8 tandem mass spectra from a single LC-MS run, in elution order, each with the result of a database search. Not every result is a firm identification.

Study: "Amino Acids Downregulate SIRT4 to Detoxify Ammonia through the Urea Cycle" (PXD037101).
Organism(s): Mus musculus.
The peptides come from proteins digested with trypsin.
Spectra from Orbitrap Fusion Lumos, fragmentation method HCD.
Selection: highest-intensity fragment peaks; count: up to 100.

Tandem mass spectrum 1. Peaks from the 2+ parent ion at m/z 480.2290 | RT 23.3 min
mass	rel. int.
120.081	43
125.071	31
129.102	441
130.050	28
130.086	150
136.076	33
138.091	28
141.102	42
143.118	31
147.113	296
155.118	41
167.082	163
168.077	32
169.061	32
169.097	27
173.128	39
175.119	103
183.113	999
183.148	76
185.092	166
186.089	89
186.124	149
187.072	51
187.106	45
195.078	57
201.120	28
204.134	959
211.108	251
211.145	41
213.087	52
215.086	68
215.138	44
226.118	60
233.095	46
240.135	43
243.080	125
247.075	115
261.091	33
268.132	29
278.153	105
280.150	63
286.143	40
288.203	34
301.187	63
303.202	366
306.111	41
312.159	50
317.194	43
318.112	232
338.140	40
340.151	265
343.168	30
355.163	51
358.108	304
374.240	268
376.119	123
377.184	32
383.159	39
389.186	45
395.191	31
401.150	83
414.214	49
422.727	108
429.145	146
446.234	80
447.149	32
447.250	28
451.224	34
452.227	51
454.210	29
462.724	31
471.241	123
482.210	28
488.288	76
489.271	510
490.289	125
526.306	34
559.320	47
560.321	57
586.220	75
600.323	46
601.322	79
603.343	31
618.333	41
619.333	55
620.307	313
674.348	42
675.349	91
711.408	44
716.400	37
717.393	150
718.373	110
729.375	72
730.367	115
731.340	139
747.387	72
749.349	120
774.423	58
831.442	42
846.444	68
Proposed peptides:
1. E(-18.01)VEMDAVGK (favoured, 70%)
2. EVE(-18.01)MDAVGK (outside chance, 15%)
The fragments leave the site open.
Source protein: Carbamoyl-phosphate synthase [ammonia], mitochondrial (Cps1, Q8C196)
Peaks accounted for (best match): 129.102 = y1-H2O | 130.086 = y1-NH3 | 147.113 = y1 | 183.113 = a2 | 186.124 = y2-H2O | 187.072 = int. DA | 187.106 = y2-NH3 | 204.134 = y2 | 211.108 = b2 | 233.095 = int. EM-CO | 243.080 = int. EM-H2O | 247.075 = int. MD | 261.091 = int. EM | 303.202 = y3 | 312.159 = a3 | 318.112 = int. MDA | 340.151 = b3 | 358.108 = int. EMD-H2O | 374.240 = y4 | 376.119 = int. EMD | 489.271 = y5 | 586.220 = b5 | 620.307 = y6 | 731.340 = y7-H2O | 749.349 = y7

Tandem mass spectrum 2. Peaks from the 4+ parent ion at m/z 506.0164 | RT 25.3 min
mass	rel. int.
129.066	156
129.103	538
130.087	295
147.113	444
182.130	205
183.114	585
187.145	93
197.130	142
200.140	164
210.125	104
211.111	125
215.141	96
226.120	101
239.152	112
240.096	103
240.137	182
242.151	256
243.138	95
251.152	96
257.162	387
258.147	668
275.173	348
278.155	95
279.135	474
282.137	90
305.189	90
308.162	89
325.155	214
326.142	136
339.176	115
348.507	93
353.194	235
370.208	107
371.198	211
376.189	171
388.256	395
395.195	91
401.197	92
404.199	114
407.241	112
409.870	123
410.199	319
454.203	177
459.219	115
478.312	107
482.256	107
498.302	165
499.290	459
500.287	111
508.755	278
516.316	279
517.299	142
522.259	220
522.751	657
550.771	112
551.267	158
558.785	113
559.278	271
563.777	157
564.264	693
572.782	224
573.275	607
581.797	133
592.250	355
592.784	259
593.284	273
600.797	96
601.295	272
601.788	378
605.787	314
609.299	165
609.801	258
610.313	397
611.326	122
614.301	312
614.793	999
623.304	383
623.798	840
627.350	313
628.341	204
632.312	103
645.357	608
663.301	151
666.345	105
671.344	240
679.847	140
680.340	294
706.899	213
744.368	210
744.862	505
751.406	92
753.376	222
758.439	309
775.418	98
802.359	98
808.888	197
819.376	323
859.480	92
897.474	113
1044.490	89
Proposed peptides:
1. QVDEHARPQTTLEQLQK (secure, 99%)
Theoretical neutral mass: 2020.0338 Da
Mass error: +1.3 ppm
Source protein: 3-ketoacyl-CoA thiolase, mitochondrial (Acaa2, Q8BWT1)
Peaks accounted for: 129.103 = y1-H2O | 130.087 = y1-NH3 | 147.113 = y1 | 187.145 = int. TL-CO | 197.130 = int. TL-H2O | 200.140 = a2 | 210.125 = b2-H2O | 211.111 = b2-NH3 | 215.141 = int. TL | 226.120 = int. PQ | 242.151 = int. QL | 257.162 = y2-H2O | 258.147 = y2-NH3 | 275.173 = y2 | 325.155 = b3-H2O | 370.208 = int. QLQ | 388.256 = y3 | 498.302 = y4-H2O | 499.290 = y4-NH3 | 516.316 = y4 | 522.259 = b9-H2O++ | 522.751 = b9-NH3++ | 572.782 = b10-H2O++ | 573.275 = b10-NH3++ | 623.304 = b11-H2O++ | 623.798 = b11-NH3++ | 627.350 = y5-H2O | 628.341 = y5-NH3 | 632.312 = b11++ | 645.357 = y5 | 679.847 = b12-H2O++ | 680.340 = b12-NH3++ | 706.899 = y12++ | 744.368 = b13-H2O++ | 744.862 = b13-NH3++ | 753.376 = b13++ | 758.439 = y6 | 775.418 = y13++ | 808.888 = b14-NH3++ | 819.376 = b7-NH3 | 859.480 = y7 | 897.474 = y15++ | 1044.490 = b9-NH3

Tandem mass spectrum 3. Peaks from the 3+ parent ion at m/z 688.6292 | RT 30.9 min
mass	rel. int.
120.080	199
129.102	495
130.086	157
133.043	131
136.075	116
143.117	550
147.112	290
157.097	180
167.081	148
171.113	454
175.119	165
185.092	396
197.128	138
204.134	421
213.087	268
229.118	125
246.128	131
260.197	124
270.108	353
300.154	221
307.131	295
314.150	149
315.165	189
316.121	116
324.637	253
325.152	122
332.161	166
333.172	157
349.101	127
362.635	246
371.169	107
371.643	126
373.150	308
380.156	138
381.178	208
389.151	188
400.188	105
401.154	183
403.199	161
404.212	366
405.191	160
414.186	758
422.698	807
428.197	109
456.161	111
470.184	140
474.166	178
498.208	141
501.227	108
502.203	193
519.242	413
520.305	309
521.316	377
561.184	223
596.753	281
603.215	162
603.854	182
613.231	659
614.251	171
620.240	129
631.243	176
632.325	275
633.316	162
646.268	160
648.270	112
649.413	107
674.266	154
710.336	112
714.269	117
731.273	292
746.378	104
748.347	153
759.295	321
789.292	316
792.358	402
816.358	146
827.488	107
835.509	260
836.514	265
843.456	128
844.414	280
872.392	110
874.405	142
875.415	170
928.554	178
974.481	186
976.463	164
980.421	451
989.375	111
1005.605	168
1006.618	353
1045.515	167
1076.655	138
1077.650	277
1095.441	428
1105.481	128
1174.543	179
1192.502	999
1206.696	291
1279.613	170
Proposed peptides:
1. M(+15.99)EKD(-18.01)EQIPDGMC(+57.02)IDAEGK (uncertain, 40%)
2. M(+15.99)E(-18.01)KDEQIPDGMC(+57.02)IDAEGK (outside chance, 30%)
3. M(+15.99)EKDE(-18.01)QIPDGMC(+57.02)IDAEGK (outside chance, 15%)
4. other (outside chance, 15%)
The fragments leave the site open.
Source protein: Regucalcin (Rgn, Q64374)
Peaks accounted for (best match): 129.102 = y1-H2O | 130.086 = y1-NH3 | 133.043 = imm. C(cam) | 147.112 = y1 | 204.134 = y2 | 213.087 = b2-CH4SO | 270.108 = int. PDG | 300.154 = int. IDA | 315.165 = y3-H2O | 316.121 = b5++ | 333.172 = y3 | 349.101 = int. GMC(+57.02) | 371.643 = b6-NH3++ | 380.156 = b6++ | 389.151 = int. C(+57.02)ID | 404.212 = y4 | 501.227 = y5-H2O | 502.203 = b4 | 519.242 = y5 | 561.184 = int. PDGMC(+57.02) | 596.753 = y11++ | 613.231 = b5-H2O | 631.243 = b5 | 632.325 = y6 | 674.266 = int. PDGMC(+57.02)I | 759.295 = b6 | 792.358 = y7 | 872.392 = b7 | 980.421 = y9 | 1095.441 = y10 | 1192.502 = y11

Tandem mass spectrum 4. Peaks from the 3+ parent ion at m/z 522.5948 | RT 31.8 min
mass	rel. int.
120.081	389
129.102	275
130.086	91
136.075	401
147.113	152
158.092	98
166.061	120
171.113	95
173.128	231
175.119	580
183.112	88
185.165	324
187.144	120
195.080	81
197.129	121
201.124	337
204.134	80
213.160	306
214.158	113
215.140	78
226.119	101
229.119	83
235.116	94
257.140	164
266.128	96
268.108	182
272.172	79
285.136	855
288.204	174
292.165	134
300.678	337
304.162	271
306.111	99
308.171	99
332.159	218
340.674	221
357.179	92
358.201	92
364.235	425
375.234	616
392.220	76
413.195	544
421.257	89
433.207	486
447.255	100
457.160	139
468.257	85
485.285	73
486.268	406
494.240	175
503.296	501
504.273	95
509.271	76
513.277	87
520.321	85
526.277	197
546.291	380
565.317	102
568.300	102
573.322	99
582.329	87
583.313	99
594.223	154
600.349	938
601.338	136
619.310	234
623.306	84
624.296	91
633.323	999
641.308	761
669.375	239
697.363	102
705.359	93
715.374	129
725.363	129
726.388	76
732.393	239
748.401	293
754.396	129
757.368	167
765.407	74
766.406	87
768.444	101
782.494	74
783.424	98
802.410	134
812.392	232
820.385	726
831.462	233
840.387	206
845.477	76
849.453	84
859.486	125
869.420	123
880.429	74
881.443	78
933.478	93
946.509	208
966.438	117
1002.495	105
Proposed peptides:
1. FHQLDID(-18.01)DPQSIR (uncertain, 45%)
2. FHQLDIDD(-18.01)PQSIR (uncertain, 40%)
The fragments leave the site open.
Source protein: Carbonyl reductase [NADPH] 3 (Cbr3, Q8K354)
Peaks accounted for (best match): 120.081 = imm. F | 158.092 = y1-NH3 | 175.119 = y1 | 257.140 = a2 | 285.136 = b2 | 288.204 = y2 | 292.165 = y5-NH3++ | 300.678 = y5++ | 357.179 = int. QLD | 375.234 = y3 | 413.195 = b3 | 485.285 = y4-H2O | 486.268 = y4-NH3 | 494.240 = int. HQLD | 503.296 = y4 | 526.277 = b4 | 568.300 = y10-H2O++ | 600.349 = y5 | 641.308 = b5 | 697.363 = y6-H2O | 715.374 = y6 | 754.396 = b6 | 812.392 = y7 | 966.438 = b8

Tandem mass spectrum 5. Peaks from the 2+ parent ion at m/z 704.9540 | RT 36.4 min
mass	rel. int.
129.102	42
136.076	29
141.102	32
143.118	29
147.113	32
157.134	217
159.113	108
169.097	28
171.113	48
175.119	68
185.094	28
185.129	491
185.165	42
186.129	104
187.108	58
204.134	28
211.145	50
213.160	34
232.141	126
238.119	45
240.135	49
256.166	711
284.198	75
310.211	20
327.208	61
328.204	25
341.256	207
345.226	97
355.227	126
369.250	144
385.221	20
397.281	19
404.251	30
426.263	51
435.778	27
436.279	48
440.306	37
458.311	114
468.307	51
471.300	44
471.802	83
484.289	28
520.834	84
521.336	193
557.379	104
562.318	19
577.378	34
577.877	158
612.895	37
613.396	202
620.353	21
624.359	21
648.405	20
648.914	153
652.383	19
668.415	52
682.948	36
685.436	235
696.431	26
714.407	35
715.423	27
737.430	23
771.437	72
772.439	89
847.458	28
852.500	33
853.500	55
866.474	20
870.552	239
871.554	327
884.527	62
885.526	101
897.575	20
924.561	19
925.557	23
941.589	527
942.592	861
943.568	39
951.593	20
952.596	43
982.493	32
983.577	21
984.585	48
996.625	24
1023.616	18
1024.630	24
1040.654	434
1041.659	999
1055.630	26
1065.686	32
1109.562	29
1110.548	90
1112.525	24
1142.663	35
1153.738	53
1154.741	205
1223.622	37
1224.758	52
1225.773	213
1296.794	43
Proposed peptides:
1. LAAIVAK(+57.02)QVLLGR (probable, 90%)
Theoretical neutral mass: 1407.8926 Da
Mass error: +0.6 ppm
Peaks accounted for: 143.118 = int. VA-CO | 157.134 = a2 | 171.113 = int. VA | 175.119 = y1 | 185.129 = b2 | 185.165 = int. IV-CO | 213.160 = int. IV | 232.141 = y2 | 256.166 = b3 | 284.198 = int. AIV | 341.256 = a4 | 345.226 = y3 | 369.250 = b4 | 385.221 = int. AK(+57.02)Q | 435.778 = y7++ | 458.311 = y4 | 471.300 = y8++ | 484.289 = int. VAK(+57.02)Q | 520.834 = y9++ | 557.379 = y5 | 577.378 = y10++ | 612.895 = y11++ | 668.415 = y6-NH3 | 685.436 = y6 | 870.552 = y7 | 924.561 = y8-NH3 | 941.589 = y8 | 951.593 = b9 | 1040.654 = y9 | 1153.738 = y10

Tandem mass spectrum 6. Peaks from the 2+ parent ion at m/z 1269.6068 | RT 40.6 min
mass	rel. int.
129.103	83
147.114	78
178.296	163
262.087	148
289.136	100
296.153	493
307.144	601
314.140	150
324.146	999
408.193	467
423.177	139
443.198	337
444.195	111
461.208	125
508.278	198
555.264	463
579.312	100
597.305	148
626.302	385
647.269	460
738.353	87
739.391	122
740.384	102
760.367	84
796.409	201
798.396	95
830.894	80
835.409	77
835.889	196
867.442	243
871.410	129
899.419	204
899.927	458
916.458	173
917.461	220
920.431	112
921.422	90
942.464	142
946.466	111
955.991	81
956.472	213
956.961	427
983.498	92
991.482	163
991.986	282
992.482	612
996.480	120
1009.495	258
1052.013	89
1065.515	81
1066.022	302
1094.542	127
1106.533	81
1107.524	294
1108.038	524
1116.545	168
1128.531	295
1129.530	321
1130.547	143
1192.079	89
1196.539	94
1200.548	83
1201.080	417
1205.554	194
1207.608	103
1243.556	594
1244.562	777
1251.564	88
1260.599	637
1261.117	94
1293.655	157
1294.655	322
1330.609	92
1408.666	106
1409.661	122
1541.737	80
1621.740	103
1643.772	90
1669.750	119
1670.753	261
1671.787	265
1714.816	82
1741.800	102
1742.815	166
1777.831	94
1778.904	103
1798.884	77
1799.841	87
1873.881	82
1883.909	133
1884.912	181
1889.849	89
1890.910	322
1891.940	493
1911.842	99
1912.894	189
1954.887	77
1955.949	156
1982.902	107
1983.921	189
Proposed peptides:
1. HWHADLRPDDSPLEAGLAFTC(+57.02)K selected as M+2 (secure, 99%)
Theoretical neutral mass: 2535.1965 Da
Source protein: Sarcosine dehydrogenase, mitochondrial (Sardh, Q99LB7)
Peaks accounted for: 129.103 = y1-H2O | 147.114 = y1 | 289.136 = y2-H2O | 296.153 = a2 | 307.144 = y2 | 324.146 = b2 | 408.193 = y3 | 443.198 = b3-H2O | 461.208 = b3 | 555.264 = y4 | 626.302 = y5 | 647.269 = b5 | 739.391 = y6 | 760.367 = b6 | 796.409 = y7 | 867.442 = y8 | 899.419 = b16++ | 899.927 = b16++ iso1 | 916.458 = b7 | 917.461 = b7 iso1 | 991.482 = b18++ | 991.986 = b18++ iso1 | 992.482 = b18++ iso2 | 996.480 = y9 | 1106.533 = b20-H2O++ | 1128.531 = b9 | 1129.530 = b9 iso1 | 1243.556 = b10 | 1244.562 = b10 iso1 | 1293.655 = y12 | 1294.655 = y12 iso1 | 1330.609 = b11 | 1408.666 = y13 | 1409.661 = b12-H2O | 1669.750 = b14 | 1670.753 = b14 iso1

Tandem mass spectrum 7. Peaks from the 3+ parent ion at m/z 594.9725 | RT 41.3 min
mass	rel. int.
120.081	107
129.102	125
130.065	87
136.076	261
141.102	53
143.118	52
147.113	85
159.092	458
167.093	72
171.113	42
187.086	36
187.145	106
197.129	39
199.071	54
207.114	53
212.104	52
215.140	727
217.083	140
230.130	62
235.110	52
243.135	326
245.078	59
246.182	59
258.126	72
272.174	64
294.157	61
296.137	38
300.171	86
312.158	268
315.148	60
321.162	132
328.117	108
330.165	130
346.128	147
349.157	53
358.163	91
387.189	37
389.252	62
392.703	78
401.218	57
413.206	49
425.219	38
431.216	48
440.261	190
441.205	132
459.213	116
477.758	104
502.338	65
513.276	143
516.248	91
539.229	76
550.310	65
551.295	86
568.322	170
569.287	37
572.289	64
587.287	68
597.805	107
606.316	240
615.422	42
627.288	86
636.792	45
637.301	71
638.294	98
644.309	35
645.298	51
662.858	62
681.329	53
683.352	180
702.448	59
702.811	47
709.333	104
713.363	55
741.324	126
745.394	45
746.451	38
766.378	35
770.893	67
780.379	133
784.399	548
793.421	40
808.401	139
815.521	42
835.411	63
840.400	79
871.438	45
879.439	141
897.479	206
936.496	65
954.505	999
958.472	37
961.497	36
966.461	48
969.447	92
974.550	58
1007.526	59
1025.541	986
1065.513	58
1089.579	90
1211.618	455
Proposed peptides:
1. LEDTLWAGLTDQH(+57.02)VK (probable, 90%)
Theoretical neutral mass: 1781.8948 Da
Mass error: +0.5 ppm
Source protein: 3-ketoacyl-CoA thiolase, mitochondrial (Acaa2, Q8BWT1)
Peaks accounted for: 129.102 = y1-H2O | 143.118 = int. GL-CO | 147.113 = y1 | 159.092 = imm. W | 171.113 = int. GL | 199.071 = int. DT-H2O | 215.140 = a2 | 217.083 = int. DT | 230.130 = int. WA-CO | 243.135 = b2 | 245.078 = int. ED | 246.182 = y2 | 258.126 = int. WA | 272.174 = int. LW-CO | 294.157 = int. H(+57.02)V | 300.171 = int. LW | 315.148 = int. WAG | 328.117 = int. EDT-H2O | 330.165 = a3 | 346.128 = int. EDT | 358.163 = b3 | 387.189 = int. GLTD | 392.703 = y6++ | 401.218 = int. TLW | 431.216 = a4 | 440.261 = y3 | 441.205 = b4-H2O | 459.213 = b4 | 477.758 = y8++ | 513.276 = y9++ | 516.248 = int. DTLW | 550.310 = y4-H2O | 551.295 = y4-NH3 | 568.322 = y4 | 572.289 = b5 | 597.805 = y10-NH3++ | 606.316 = y10++ | 662.858 = y11++ | 683.352 = y5 | 766.378 = y6-H2O | 770.893 = y13++ | 784.399 = y6 | 835.411 = y14++ | 897.479 = y7 | 936.496 = y8-H2O | 954.505 = y8 | 1007.526 = y9-H2O | 1025.541 = y9 | 1211.618 = y10

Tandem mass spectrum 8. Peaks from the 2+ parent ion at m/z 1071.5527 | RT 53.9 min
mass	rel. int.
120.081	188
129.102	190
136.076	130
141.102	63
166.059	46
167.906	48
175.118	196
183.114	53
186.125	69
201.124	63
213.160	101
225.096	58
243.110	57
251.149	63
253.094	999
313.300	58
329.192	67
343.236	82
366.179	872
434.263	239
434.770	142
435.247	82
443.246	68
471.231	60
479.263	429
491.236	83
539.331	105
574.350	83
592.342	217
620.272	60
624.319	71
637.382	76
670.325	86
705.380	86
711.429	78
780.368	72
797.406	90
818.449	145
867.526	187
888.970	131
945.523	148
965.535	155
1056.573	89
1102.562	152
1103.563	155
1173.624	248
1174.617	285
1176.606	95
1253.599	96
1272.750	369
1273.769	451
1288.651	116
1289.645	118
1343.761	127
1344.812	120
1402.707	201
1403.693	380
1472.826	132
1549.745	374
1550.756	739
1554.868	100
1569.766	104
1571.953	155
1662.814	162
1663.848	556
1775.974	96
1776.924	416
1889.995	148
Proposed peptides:
1. DHILLFN(+0.98)DAHFLMASLGAR (probable, 90%)
Theoretical neutral mass: 2141.0728 Da
Mass error: +8.4 ppm
Source protein: Tetratricopeptide repeat protein 38 (Ttc38, A3KMP2)
Peaks accounted for: 120.081 = imm. F | 175.118 = y1 | 183.114 = int. SL-H2O | 201.124 = int. SL | 225.096 = a2 | 251.149 = int. HI | 253.094 = b2 | 366.179 = b3 | 479.263 = b4 | 592.342 = b5 | 705.380 = y7 | 818.449 = y8 | 888.970 = y16++ | 965.535 = y9 | 1102.562 = y10 | 1103.563 = y10 iso1 | 1173.624 = y11 | 1174.617 = y11 iso1 | 1288.651 = y12 | 1289.645 = y12 iso1 | 1403.693 = y13 | 1550.756 = y14 | 1663.848 = y15 | 1776.924 = y16 | 1889.995 = y17